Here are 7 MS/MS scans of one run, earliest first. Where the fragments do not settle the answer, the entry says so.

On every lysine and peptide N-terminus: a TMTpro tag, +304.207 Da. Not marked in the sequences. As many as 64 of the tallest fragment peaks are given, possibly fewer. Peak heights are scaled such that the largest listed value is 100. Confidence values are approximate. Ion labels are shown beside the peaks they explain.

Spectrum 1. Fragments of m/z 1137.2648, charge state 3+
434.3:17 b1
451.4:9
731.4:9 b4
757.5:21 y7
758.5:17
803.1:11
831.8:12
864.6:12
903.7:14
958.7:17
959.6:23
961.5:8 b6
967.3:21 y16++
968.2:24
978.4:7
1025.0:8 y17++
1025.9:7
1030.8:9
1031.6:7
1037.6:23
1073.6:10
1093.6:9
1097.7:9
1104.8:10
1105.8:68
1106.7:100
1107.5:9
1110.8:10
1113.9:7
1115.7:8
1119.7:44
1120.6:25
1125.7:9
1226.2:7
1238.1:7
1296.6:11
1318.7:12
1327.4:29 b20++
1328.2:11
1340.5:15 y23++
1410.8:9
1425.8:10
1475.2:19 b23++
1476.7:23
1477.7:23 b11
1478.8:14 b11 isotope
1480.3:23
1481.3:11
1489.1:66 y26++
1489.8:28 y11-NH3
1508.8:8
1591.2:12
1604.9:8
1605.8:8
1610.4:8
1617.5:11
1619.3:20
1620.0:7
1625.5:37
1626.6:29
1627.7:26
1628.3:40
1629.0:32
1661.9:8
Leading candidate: EPSITQ[Deamidated]GNTEDQGSGPSETKPVVSISR
Confidence: 20%
Competing matches: EPSITQGNTEDQ[Deamidated]GSGPSETKPVVSISR, 15%
Same sequence; the site is what is uncertain.

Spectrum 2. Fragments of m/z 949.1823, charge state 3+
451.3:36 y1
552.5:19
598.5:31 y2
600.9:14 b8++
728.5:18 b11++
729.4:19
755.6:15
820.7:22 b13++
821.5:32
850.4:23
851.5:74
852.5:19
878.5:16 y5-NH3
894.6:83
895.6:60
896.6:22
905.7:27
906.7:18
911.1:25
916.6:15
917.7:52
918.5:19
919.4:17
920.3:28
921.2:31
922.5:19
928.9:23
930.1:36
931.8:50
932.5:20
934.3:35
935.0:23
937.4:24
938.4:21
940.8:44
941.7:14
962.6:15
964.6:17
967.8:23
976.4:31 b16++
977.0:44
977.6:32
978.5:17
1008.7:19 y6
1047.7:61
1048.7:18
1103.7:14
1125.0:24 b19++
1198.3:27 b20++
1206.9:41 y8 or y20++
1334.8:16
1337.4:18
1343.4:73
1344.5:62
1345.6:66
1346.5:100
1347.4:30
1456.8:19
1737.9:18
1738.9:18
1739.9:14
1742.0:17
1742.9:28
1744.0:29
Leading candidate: EASRPPEEPSAPSPTLPAQ[Deamidated]FK
Confidence: 85%
Mods: deamidation on Q19 | Elemental formula: C115[13C]14H203N27[15N]4O40

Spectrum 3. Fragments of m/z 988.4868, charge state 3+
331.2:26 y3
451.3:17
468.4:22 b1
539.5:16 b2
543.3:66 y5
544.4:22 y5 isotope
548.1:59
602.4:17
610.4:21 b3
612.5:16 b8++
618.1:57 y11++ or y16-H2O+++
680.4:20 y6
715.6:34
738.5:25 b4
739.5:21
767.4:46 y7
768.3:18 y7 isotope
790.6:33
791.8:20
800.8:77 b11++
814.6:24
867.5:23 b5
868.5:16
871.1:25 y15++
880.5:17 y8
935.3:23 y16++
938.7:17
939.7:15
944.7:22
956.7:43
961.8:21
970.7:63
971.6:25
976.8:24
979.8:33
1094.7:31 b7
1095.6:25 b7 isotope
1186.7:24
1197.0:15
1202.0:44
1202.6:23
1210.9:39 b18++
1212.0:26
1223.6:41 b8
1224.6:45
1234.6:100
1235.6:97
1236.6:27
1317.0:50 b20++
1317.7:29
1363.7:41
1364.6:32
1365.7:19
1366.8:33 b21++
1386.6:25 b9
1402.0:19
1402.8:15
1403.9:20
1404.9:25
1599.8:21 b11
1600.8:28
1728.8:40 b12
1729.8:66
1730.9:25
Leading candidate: YAAQENLEYNVEPQ[Deamidated]EISHPDVGR
Confidence: 40%
Competing matches: YAAQENLEYN[Deamidated]VEPQEISHPDVGR, 35%; YAAQENLEYNVEPQEISHPDVGR as its M+1 isotope, 10%

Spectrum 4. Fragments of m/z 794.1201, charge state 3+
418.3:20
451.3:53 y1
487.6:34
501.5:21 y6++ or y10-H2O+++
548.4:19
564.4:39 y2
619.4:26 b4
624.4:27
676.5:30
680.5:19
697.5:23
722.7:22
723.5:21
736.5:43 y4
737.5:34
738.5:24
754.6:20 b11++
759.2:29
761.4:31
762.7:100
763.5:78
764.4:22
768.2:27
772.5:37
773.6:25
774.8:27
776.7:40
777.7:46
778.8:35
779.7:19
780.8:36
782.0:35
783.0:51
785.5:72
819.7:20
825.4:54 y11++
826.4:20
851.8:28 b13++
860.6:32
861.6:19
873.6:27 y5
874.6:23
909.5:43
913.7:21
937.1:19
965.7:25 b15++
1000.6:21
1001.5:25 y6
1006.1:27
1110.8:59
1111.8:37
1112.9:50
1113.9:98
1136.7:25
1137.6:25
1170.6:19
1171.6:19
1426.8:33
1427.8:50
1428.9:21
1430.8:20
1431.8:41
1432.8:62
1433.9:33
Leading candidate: GTGVIQ[Deamidated]LYEIQHGDLK
Confidence: 50%
Competing matches: GTGVIQLYEIQHGDLK as its M+1 isotope, 15%; GTGVIQLYEIQ[Deamidated]HGDLK, 10%

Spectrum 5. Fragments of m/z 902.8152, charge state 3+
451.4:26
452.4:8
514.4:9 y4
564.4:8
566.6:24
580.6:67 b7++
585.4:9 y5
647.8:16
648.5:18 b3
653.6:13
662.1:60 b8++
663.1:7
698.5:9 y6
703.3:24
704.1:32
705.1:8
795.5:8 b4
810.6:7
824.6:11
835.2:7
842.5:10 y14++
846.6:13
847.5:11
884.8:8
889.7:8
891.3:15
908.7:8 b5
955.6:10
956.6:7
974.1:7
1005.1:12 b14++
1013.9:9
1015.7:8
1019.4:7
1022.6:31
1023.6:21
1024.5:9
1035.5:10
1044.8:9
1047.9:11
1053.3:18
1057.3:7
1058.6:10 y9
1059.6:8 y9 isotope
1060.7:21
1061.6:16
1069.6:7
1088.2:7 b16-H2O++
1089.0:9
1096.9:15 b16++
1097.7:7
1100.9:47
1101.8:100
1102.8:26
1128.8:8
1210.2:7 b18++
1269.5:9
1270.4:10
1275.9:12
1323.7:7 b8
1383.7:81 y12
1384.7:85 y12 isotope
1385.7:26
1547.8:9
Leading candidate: IETFLN[Deamidated]HYPVESSWIAPELR
Confidence: 75%
Competing matches: IETFLNHYPVESSWIAPELR as its M+1 isotope, 10%
The 1 Da shift has two readings: isotope or deamidation.

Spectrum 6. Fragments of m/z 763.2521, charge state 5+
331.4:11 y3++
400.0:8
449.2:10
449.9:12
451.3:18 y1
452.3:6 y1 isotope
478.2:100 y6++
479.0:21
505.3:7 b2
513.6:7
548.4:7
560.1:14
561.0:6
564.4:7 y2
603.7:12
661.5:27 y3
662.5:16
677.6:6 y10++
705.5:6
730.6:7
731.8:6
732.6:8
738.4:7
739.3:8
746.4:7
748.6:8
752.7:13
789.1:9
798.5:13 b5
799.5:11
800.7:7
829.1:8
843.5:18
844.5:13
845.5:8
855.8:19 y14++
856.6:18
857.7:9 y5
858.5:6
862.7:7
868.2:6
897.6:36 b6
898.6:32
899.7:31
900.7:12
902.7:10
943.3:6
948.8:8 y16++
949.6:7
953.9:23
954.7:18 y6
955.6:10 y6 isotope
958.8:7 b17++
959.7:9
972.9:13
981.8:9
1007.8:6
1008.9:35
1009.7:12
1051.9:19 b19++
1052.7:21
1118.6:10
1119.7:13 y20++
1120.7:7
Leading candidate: EAPPVVPPLANAISAALVSPATSQSIAPPVPLK as its M+1 isotope
Confidence: 80%
Competing matches: EAPPVVPPLAN[Deamidated]AISAALVSPATSQSIAPPVPLK, 5%
The 1 Da shift has two readings: isotope or deamidation.

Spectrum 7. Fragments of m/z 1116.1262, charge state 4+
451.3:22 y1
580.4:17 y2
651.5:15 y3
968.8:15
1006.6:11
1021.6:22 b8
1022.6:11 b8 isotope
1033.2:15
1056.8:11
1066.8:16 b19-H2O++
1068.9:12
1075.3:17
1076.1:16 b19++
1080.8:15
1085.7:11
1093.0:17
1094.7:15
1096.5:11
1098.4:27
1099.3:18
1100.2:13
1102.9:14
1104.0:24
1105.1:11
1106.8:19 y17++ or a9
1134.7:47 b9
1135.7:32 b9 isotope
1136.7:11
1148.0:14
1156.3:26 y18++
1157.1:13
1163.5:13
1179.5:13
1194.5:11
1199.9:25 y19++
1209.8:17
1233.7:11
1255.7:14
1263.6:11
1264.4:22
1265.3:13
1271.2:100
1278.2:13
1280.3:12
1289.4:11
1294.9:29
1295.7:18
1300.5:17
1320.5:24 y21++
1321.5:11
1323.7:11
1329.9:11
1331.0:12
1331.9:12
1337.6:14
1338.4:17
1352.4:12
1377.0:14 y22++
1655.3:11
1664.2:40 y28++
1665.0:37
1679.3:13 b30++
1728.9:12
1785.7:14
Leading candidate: ALGTGFGIIPVGGTYLIQSVPAELNMDHTVVLQLAEK as its M+1 isotope
Confidence: 35%
Competing matches: ALGTGFGIIPVGGTYLIQ[Deamidated]SVPAELNMDHTVVLQLAEK, 25%
The 1 Da shift has two readings: isotope or deamidation.

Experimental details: Material from Homo sapiens was analysed. Sample conditions: strain: HEK293T; material: cultured cells; extract: AHA-labelled newly synthesized proteins, streptavidin enrichment. The digestion used trypsin. Instrument = Orbitrap Fusion Lumos; fragmentation = CID. Fragment tolerance: 0.5 m/z.